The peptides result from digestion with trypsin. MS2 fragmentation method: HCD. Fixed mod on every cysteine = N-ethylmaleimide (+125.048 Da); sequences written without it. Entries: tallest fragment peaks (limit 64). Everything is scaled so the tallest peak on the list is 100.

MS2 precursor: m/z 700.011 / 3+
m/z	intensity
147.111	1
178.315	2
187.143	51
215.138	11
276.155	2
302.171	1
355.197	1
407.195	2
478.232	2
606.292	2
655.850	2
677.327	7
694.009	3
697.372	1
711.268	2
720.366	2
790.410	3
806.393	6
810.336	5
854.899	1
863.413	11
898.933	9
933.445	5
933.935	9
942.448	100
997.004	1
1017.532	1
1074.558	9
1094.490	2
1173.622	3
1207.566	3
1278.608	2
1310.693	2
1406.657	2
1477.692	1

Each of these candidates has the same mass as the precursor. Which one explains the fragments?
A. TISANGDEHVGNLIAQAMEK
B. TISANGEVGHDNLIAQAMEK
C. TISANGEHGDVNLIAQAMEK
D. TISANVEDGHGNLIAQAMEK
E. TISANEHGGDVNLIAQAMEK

Candidate A: TISANGDEHVGNLIAQAMEK. For the b and y ions, the match counts are 19 for A, 14 for B, 14 for C, 15 for D and 14 for E.

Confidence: secure, 99%
Peak identities: y1 at 147.11 | a2 at 187.14 | b2 at 215.14 | y2 at 276.16 | b3 at 302.17 | b4-H2O at 355.20 | y3 at 407.20 | y4 at 478.23 | y5 at 606.29 | y12²⁺ at 655.85 | y6 at 677.33 | precursor-H2O³⁺ at 694.01 | y13²⁺ at 720.37 | y7 at 790.41 | y15²⁺ at 806.39 | y16-NH3²⁺ at 854.90 | y16²⁺ at 863.41 | y17²⁺ at 898.93 | y18-H2O²⁺ at 933.45 | y18-NH3²⁺ at 933.94 | y18²⁺ at 942.45 | y9 at 1017.53 | y10 at 1074.56 | y11 at 1173.62 | y12 at 1310.69